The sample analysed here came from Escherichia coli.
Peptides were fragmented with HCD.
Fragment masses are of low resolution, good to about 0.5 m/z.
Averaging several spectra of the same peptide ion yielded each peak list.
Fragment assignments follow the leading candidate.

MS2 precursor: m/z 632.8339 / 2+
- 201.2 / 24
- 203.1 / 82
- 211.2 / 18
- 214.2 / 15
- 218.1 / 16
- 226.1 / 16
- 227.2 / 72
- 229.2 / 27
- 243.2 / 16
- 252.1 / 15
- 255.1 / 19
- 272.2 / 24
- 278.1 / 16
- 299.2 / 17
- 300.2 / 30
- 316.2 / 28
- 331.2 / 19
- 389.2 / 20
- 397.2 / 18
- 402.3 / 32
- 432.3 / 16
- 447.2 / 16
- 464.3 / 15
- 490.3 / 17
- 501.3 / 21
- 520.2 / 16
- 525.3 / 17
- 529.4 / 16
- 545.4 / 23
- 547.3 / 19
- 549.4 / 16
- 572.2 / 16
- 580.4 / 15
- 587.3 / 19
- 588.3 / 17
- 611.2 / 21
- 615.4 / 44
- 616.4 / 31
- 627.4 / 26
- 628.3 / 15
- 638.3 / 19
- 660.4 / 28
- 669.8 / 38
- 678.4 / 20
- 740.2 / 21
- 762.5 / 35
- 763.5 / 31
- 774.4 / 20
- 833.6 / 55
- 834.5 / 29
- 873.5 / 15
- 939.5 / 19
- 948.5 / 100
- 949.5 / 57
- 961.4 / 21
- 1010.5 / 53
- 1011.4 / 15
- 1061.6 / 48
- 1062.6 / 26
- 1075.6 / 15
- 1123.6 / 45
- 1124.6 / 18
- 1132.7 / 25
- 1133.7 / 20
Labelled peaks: 218.1 y2 | 331.2 y3 | 402.3 y4 | 501.3 y5 | 616.4 y6 | 763.5 y7 | 834.5 y8 | 949.5 y9 | 1062.6 y10 | 1133.7 y11 | 203.1 b2 | 316.2 b3 | 201.2 y2-NH3
Best candidate: MALDAFN[Deamidated]VALAK (confident)
Calculated monoisotopic mass: 1263.6533 Da; Intensity explained: 25%; From protein: Probable zinc protease PqqL (pqqL, P31828); Species: Escherichia coli